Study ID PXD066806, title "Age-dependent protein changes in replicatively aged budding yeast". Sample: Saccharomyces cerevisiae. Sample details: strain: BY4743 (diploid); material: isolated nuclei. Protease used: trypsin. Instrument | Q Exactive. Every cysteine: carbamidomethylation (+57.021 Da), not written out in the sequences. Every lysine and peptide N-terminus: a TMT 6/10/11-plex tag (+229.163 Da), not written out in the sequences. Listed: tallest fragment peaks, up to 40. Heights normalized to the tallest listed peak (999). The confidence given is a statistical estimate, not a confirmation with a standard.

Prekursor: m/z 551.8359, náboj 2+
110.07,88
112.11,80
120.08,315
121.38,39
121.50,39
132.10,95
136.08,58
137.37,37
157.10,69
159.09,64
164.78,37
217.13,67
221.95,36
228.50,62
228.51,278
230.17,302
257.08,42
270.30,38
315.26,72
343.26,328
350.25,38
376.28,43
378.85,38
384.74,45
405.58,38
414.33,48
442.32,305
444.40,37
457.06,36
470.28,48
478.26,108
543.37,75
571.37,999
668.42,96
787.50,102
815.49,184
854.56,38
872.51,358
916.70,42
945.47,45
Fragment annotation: imm(F) at 120.08; y1 at 132.10; int. GV at 157.10; intact tag at 230.17; a1 at 315.26; b1 at 343.26; a2 at 414.33; b2 at 442.32; a3 at 543.37; b3 at 571.37; b4 at 668.42; a5 at 787.50; b5 at 815.49; b6 at 872.51
Rank 1: LVEPFGVL
Probability: 99%
Formula: C51[13C]4H88N9[15N]O13 | Monoisotopic mass: 1101.6637 Da | Precursor mass error: -5.8 ppm | Share of listed intensity explained: 69% | Backbone bonds with an ion: 7 of 7 | Protein: Acetolactate synthase small subunit, mitochondrial (ILV6, P25605) | Taxon: Saccharomyces cerevisiae | Observed mass: 1101.657 Da